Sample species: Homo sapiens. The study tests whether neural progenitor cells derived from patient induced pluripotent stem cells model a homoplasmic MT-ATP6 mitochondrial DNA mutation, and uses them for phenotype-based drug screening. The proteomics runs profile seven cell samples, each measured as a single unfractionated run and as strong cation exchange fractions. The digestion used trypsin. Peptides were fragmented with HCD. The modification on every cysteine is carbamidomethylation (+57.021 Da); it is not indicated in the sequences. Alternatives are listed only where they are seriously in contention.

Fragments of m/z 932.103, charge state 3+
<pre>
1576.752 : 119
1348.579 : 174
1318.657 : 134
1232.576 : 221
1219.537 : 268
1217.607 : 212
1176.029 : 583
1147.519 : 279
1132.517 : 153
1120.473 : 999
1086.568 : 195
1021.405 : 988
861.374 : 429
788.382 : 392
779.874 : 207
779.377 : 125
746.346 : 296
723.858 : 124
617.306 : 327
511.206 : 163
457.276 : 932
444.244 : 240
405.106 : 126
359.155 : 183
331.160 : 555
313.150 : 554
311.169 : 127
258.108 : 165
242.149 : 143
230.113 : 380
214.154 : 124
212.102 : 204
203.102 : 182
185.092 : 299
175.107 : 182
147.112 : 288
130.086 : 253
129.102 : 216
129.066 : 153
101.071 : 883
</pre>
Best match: TTQLGPGRFQMTQEVVCDECPNVK, probability 99%
Elemental formula: C116H188N34O40S3
Calculated mass: 2793.2884 Da
Explained intensity: 97%
Backbone bonds with an ion: 16 of 23
Protein's organism: Homo sapiens
Order not shown by the fragments: P6-Q10, P21-V23
What each peak is: 147.112 -> y(1)+, 457.276 -> y(4)+, 617.306 -> y(5)+, 746.346 -> y(6)+, 861.374 -> y(7)+, 1021.405 -> y(8)+, 511.206 -> y(8)++, 1120.473 -> y(9)+, 1219.537 -> y(10)+, 1348.579 -> y(11)+, 1147.519 -> y(19)++, 1176.029 -> y(20)++, 1232.576 -> y(21)++, 203.102 -> b(2)+, 331.160 -> b(3)+, 444.244 -> b(4)+, 1086.568 -> b(10)+, 1217.607 -> b(11)+, 1318.657 -> b(12)+, 723.858 -> b(13)++, 788.382 -> b(14)++, 129.102 -> y(1)-H2O+, 130.086 -> y(1)-NH3+, 185.092 -> b(2)-H2O+, 313.150 -> b(3)-H2O+, 779.377 -> b(14)-H2O++, 779.874 -> b(14)-NH3++, 175.107 -> a(2)+, 212.102 -> internal PN, 214.154 -> internal QL-CO, 230.113 -> internal TQ, 242.149 -> internal QL, 258.108 -> internal QE, 311.169 -> internal PNV, 359.155 -> internal TQE, 405.106 -> internal CDE, 101.071 -> immonium Q